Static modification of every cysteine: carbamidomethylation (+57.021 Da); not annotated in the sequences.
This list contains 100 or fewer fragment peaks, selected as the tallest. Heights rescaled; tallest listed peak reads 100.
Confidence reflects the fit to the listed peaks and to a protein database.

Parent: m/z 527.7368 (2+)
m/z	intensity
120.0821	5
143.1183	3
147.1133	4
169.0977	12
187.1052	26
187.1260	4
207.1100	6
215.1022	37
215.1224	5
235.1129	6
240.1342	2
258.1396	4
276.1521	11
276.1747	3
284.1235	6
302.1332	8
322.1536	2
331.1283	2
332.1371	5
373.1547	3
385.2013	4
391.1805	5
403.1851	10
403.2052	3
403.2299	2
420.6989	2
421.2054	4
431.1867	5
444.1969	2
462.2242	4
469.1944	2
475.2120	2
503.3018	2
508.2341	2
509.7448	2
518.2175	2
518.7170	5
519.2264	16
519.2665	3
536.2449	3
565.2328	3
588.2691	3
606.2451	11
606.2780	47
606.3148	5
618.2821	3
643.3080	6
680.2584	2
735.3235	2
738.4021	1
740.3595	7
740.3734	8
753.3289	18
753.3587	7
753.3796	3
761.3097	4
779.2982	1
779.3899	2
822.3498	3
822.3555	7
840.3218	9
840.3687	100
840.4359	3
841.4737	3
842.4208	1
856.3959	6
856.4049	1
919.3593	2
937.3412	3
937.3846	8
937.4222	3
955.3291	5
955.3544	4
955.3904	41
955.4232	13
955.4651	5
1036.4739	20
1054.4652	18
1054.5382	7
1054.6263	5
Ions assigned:
147.11 y1 +K
276.15 y2 +E
391.18 y3 +D
462.22 y4 +A
606.28 y6 +SG
753.33 y7 +F
840.37 y8 +S
955.39 y9 +D
215.10 b2 +VD
302.13 b3 +S
536.24 b5 +FS
588.27 y6-H2O
735.32 y7-H2O
822.36 y8-H2O
937.38 y9-H2O
469.19 y9-H2O 2+
284.12 b3-H2O
431.19 b4-H2O
518.22 b5-H2O
761.31 b8-H2O
187.11 a2
508.23 a5
519.23 precursor-NH3 2+
1054.47 precursor
120.08 imm F
Best candidate: VDSFSGADEK (confident)
Elemental formula: C44H67N11O19; Error: -2.3 ppm; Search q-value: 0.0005; From protein: Thioredoxin (T265_07758, A0A074ZG27); Residues: 86-95; Organism: Opisthorchis viverrini; Precursor neutral mass: 1053.459 Da

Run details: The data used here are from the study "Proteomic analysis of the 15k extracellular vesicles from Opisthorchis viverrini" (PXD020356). The sample analysed here came from Opisthorchis viverrini. 15k EVs trypsin-shaved for surface peptides; sonicated to release cargo; pellet solubilised in Triton X-100/SDS for membrane proteins; SDS-PAGE in-gel digestion; Zip-Tip desalting; nanoLC C18 3-40% acetonitrile gradient; TripleTOF 6600 positive-mode IDA. Protease used: trypsin. Acquisition instrument: TripleTOF 6600.